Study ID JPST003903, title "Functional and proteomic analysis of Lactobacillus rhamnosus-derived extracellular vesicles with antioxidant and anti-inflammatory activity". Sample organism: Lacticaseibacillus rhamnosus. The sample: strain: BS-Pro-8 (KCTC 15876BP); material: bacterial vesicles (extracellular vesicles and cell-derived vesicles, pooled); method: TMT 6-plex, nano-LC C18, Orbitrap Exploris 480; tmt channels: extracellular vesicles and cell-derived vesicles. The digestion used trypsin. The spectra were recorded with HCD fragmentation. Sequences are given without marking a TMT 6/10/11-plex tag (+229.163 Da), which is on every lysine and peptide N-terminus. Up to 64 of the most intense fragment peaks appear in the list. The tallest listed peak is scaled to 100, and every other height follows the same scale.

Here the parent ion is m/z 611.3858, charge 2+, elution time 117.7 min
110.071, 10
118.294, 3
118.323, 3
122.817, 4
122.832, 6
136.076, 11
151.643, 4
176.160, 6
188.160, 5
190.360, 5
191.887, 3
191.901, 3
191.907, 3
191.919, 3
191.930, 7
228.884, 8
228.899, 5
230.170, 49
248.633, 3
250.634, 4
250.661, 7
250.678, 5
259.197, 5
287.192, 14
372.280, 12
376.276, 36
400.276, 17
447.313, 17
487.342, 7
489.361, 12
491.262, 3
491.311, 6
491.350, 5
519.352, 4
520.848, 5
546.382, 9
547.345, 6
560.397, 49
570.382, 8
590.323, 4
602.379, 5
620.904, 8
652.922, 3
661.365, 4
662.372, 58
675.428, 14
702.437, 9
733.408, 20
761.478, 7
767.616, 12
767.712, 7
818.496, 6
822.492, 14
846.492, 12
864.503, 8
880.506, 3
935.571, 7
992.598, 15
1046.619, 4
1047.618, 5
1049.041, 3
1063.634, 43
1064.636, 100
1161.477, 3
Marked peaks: 230.170 is intact tag, 259.197 is a1, 287.192 is b1, 372.280 is a2, 376.276 is y1, 400.276 is b2, 489.361 is y2, 519.352 is a3, 547.345 is b3, 560.397 is y3, 602.379 is parent-H2O^2, 662.372 is b4, 675.428 is y4, 733.408 is b5, 818.496 is a6, 822.492 is y5, 846.492 is b6, 935.571 is y6
Match: GLFDAIK, probability 99%
Elemental formula: C52[13C]8H98N10[15N]2O14; Monoisotopic mass: 1220.7535 Da; Precursor mass error: +2.9 ppm; Backbone bonds with an ion: 6 of 6; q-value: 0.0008; Protein's organism: Lacticaseibacillus rhamnosus; Neutral mass: 1220.757 Da; Residues the ladder does not order: none